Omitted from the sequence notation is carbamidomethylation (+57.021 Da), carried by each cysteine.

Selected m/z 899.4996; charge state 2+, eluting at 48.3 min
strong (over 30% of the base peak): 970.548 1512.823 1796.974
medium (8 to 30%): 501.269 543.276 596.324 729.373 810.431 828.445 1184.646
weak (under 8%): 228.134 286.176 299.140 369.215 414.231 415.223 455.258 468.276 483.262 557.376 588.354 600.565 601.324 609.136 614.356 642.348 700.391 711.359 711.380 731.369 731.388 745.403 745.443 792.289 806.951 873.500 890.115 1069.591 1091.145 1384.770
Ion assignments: 557.38 (y5), 745.44 (y7), 873.50 (y8), 970.55 (y9), 1184.65 (y11), 1384.77 (y13), 1512.82 (y14), 286.18 (b3), 414.23 (b4), 501.27 (b5), 614.36 (b6), 729.37 (b7), 828.45 (b8), 483.26 (b5-18), 711.36 (b7-18), 810.43 (b8-18), 228.13 (internal VQ)
Best hit: SVVQSLDVPQGMGLIVR (confident)
Formula: C78H136N22O24S; Precursor mass error: +1.6 ppm; Share of listed intensity explained: 61%; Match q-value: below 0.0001; Organism: Caulobacter vibrioides; Precursor neutral mass: 1796.985 Da; Residues whose order the peaks leave open: S1-V3, G11-M12, G13-R17

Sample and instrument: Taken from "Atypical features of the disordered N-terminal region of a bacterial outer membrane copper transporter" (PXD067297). organism=Caulobacter vibrioides NA1000. Recorded for this sample: strain: NA1000; medium: PYE. Digestion: trypsin. Acquisition was done on timsTOF Pro.